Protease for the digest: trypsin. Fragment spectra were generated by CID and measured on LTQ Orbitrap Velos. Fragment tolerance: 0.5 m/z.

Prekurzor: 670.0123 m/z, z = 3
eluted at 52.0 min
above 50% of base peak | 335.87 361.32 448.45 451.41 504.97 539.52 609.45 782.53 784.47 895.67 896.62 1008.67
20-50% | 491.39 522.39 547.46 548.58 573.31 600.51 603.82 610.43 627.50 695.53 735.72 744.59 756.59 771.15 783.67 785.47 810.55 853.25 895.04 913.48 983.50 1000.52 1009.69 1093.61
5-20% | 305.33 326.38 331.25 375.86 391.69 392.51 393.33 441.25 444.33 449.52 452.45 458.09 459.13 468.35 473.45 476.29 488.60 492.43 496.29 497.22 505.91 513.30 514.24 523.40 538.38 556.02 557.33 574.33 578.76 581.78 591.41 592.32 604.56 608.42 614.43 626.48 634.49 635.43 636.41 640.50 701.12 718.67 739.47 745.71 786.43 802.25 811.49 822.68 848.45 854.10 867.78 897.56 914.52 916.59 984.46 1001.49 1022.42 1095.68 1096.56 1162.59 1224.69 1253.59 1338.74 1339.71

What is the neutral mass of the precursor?
It comes to 2007.015 Da, via (m/z − 1.00728) × 3.

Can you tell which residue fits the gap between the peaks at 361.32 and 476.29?
The spacing of 114.97 matches aspartate (D), whose residue mass is 115.03.

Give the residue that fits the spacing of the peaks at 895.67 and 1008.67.
The gap is 113.00, which matches leucine or isoleucine (L/I), residue mass 113.08.

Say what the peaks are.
{"y6++": 335.87, "y3": 361.32, "y4": 476.29, "b2": 491.39, "b7-H2O++": 539.52, "b7++": 548.58, "y10++": 557.33, "y5": 573.31, "y5 iso1": 574.33, "a3": 626.48, "b10++": 718.67, "b4": 782.53, "b4 iso1": 783.67, "y7": 784.47, "y7 iso1": 785.47, "b13++": 853.25, "b5": 895.67, "b5 iso1": 896.62, "y8": 913.48, "y8 iso1": 914.52, "y9": 1000.52, "y9 iso1": 1001.49, "b6": 1008.67, "b6 iso1": 1009.69, "b7": 1095.68, "b8": 1224.69, "b9": 1338.74, "b9 iso1": 1339.71}

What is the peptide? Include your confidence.
[iTRAQ8plex]-SVYQLLSENPPDGER - 99%

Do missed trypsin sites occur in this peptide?
No missed cleavages.

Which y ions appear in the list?
y3, y4, y5, y6, y7, y8, y9 and y10.

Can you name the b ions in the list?
b2, b4, b5, b6, b7, b8, b9, b10 and b13.